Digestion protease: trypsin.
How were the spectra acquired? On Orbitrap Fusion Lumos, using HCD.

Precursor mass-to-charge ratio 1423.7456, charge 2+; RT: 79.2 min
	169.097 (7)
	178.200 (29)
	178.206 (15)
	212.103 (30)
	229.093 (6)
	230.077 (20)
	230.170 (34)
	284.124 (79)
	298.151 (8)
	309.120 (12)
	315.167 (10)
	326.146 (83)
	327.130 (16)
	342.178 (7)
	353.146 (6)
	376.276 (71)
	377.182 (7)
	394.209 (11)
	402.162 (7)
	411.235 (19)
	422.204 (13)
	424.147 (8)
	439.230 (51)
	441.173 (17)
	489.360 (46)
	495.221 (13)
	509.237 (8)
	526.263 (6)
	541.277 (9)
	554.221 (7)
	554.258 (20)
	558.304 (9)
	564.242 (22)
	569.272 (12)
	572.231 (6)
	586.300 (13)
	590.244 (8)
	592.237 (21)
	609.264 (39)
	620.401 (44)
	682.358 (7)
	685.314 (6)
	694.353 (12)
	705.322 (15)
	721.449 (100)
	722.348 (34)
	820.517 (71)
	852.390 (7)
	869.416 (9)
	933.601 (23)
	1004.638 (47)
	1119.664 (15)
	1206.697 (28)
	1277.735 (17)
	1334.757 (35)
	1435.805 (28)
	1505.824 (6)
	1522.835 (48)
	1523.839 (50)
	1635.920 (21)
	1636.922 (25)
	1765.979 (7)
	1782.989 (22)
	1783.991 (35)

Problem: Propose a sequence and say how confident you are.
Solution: DGGIPADPNNIFLSTGASDAIVTMLK[TMT6plex]
Conf.: secure

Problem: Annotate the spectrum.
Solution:
- y(4), 721.449
- int(PNN), 326.146
- int(PAD), 284.124
- y(1), 376.276
- y(5), 820.517
- int(PNNI), 439.230
- y(13) iso1, 1523.839
- y(13), 1522.835
- y(7), 1004.638
- y(2), 489.360
- y(3), 620.401
- int(PADPNN), 609.264
- y(15) iso1, 1783.991
- y(11), 1334.757
- intact tag, 230.170
- int(PN), 212.103
- y(9), 1206.697
- y(12), 1435.805
- y(14) iso1, 1636.922
- y(6), 933.601
- y(15), 1782.989
- y(14), 1635.920
- b(3), 230.077
- y(10), 1277.735
- int(DPNN), 441.173
- int(DPN), 327.130
- y(8), 1119.664
- b(8)-H2O, 705.322
- int(PADPN), 495.221
- int(PNNIF), 586.300
- b(5)-H2O, 422.204
- int(PA), 169.097
- int(NNI), 342.178
- int(NN), 229.093

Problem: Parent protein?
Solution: Alanine aminotransferase 1 (Gpt, Q8QZR5), residues 144 to 169.

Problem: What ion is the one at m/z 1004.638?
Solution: m/z 1004.638, ion y(7), the last 7 residues (AIVTMLK), charge 1+.

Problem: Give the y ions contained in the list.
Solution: y1, y2, y3, y4, y5, y6, y7, y8, y9, y10, y11, y12, y13, y14 and y15.